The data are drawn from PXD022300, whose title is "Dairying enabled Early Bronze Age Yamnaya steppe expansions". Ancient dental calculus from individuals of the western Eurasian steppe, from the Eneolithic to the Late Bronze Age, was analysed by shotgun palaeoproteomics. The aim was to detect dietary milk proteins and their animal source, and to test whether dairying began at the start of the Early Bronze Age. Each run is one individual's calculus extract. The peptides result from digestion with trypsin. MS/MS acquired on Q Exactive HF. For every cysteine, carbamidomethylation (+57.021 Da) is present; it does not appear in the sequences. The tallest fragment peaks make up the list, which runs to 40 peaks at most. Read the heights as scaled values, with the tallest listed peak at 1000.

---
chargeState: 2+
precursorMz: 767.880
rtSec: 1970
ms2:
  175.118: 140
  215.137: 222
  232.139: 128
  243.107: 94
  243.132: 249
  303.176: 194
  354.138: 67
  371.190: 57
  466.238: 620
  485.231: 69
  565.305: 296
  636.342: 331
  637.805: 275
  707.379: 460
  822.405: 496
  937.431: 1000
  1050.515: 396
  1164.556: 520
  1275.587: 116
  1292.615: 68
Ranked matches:
1) IEQNLDDAAVYAGR - 99%
Modified residues: none
Molecular formula: C65H103N19O24
Bond coverage: 12 of 13
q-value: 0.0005
Measured neutral mass: 1533.745 Da
Stretches of unproven order: I1-E2
Peak labels: y1 = 175.12, a2 = 215.14, y2 = 232.14, int(QN) = 243.11, b2 = 243.13, y3 = 303.18, b3 = 371.19, y4 = 466.24, b4 = 485.23, y5 = 565.31, y6 = 636.34, y12-H2O^2+ = 637.81, y7 = 707.38, y8 = 822.41, y9 = 937.43, y10 = 1050.52, y11 = 1164.56, y12-NH3 = 1275.59, y12 = 1292.62